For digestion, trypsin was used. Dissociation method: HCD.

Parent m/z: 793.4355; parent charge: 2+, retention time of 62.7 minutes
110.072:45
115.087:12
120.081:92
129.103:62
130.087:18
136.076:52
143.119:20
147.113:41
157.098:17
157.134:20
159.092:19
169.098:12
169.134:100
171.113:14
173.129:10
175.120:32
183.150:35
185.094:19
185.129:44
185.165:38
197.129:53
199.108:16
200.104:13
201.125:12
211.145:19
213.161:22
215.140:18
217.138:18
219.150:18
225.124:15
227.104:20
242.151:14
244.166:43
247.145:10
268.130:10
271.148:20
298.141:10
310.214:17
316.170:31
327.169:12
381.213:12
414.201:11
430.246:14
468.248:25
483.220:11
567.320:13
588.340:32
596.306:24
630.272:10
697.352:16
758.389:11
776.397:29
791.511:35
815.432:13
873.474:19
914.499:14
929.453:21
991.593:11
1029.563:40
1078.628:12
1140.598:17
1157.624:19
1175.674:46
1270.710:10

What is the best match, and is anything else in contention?
ALMLQGVEQLADAVK
Probability: 90%

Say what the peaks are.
{"y1-H2O": 129.10, "y1-NH3": 130.09, "y1": 147.11, "a2": 157.13, "b2": 185.13, "b3": 316.17, "y8": 873.47, "y10": 1029.56, "y11-NH3": 1140.60, "y11": 1157.62, "y12": 1270.71}